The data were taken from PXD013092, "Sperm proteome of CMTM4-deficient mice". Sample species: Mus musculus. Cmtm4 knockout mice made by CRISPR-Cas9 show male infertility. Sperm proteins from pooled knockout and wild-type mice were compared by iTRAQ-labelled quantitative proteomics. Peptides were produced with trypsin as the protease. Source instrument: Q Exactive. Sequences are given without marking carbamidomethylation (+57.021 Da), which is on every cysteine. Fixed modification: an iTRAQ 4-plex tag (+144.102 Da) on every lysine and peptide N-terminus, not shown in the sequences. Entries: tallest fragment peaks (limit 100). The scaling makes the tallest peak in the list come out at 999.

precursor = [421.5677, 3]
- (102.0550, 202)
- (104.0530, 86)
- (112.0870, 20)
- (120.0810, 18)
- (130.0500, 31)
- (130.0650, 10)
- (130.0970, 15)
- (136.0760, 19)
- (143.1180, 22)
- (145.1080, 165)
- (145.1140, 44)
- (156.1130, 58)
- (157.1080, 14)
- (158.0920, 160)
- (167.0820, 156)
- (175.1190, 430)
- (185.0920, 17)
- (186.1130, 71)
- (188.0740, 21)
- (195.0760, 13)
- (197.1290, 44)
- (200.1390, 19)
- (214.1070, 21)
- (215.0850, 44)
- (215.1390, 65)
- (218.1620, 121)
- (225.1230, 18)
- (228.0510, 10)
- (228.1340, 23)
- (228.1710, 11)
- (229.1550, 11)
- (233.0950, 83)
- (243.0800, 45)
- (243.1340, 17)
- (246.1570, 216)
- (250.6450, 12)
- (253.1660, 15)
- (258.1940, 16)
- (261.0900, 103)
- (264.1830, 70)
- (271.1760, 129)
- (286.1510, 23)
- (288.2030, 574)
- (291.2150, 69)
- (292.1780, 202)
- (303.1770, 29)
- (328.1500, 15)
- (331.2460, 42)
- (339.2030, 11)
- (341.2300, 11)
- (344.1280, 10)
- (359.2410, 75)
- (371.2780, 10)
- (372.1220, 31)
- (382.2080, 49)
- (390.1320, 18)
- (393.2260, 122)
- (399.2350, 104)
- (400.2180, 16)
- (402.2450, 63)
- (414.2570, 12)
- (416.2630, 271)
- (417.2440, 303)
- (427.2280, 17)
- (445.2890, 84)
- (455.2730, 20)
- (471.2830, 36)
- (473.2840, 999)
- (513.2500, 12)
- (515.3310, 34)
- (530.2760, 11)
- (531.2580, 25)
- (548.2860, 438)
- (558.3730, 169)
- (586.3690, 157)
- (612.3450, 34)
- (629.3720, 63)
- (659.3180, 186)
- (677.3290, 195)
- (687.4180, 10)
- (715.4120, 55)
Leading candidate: TLGGLEMELR, probability 99%
Modified residues: only the fixed ones | Elemental formula: C51[13C]3H95N14[15N]O17S | Calculated monoisotopic mass: 1261.6822 Da | Precursor error: -0.7 ppm | Explained intensity: 78% | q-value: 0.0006 | Protein: Hypoxia up-regulated protein 1 (Hyou1, Q9JKR6) | Neutral mass: 1261.681 Da
Peak labels: 102.0550 is imm E, 104.0530 is imm M, 112.0870 is imm R-NH3, 145.1080 is cleaved tag, 157.1080 is y1-H2O, 158.0920 is y1-NH3, 175.1190 is y1, 215.1390 is LE-CO internal, 218.1620 is a1, 225.1230 is LE-H2O internal, 228.1340 is LGG internal, 233.0950 is EM-CO internal, 243.0800 is EM-H2O internal, 243.1340 is LE internal, 246.1570 is b1, 261.0900 is EM internal, 271.1760 is y2-NH3, 288.2030 is y2, 331.2460 is a2, 341.2300 is b2-H2O, 359.2410 is b2, 372.1220 is EME-H2O internal, 390.1320 is EME internal, 399.2350 is y3-H2O, 400.2180 is y3-NH3, 416.2630 is b3, 417.2440 is y3, 445.2890 is a4, 455.2730 is b4-H2O, 473.2840 is b4, 530.2760 is y4-H2O, 531.2580 is y4-NH3, 548.2860 is y4, 558.3730 is a5, 586.3690 is b5, 659.3180 is y5-H2O, 677.3290 is y5, 687.4180 is a6, 715.4120 is b6